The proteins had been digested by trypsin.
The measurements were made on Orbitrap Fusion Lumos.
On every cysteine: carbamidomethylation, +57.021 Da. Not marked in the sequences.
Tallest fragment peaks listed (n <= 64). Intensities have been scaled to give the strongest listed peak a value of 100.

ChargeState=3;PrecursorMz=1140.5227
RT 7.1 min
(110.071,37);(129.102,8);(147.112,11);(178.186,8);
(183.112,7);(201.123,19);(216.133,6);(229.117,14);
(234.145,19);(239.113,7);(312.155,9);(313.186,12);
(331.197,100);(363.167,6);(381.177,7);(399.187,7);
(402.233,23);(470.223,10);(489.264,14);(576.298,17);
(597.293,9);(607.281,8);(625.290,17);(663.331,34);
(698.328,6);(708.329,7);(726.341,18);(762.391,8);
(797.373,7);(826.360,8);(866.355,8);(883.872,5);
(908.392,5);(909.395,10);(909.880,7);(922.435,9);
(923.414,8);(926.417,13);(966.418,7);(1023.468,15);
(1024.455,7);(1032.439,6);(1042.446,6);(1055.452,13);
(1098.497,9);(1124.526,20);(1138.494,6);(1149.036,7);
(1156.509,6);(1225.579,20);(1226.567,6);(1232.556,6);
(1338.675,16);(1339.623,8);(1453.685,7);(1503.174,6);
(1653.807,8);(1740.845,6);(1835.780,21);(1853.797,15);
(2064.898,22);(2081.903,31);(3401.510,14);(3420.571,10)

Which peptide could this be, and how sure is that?
  EVTSAHTAEETTGNNHSSLDLTTTCVSSSAPSK - 99%

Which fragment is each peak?
147.112 is y1+ +K; 234.145 is y2+ +S; 331.197 is y3+ +P; 402.233 is y4+ +A; 489.264 is y5+ +S; 576.298 is y6+ +S; 663.331 is y7+ +S; 762.391 is y8+ +V; 922.435 is y9+ +C; 1023.468 is y10+ +T; 1124.526 is y11+ +T; 1225.579 is y12+ +T; 1338.675 is y13+ +L; 1453.685 is y14+ +D; 1653.807 is y16+ +SL; 1740.845 is y17+ +S; 229.117 is b2+ +EV; 625.290 is b6+; 726.341 is b7+ +T; 797.373 is b8+ +A; 399.187 is b8++; 926.417 is b9+ +E; 1055.452 is b10+ +E; 1156.509 is b11+ +T; 883.872 is b17++; 1853.797 is b18+ +S; 2081.903 is b20+ +LD; 129.102 is y1-H2O+; 216.133 is y2-H2O+; 313.186 is y3-H2O+; 312.155 is b3-H2O+; 470.223 is b5-H2O+; 607.281 is b6-H2O+; 708.329 is b7-H2O+; 1138.494 is b11-H2O+; 1835.780 is b18-H2O+; 2064.898 is b20-NH3+; 1032.439 is b20-H2O++; 201.123 is a2+; 597.293 is a6+; 239.113 is HT internal; 110.071 is H immonium

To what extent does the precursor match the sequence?
Using the theoretical m/z of 1140.5216, one obtains an error of +0.9 ppm.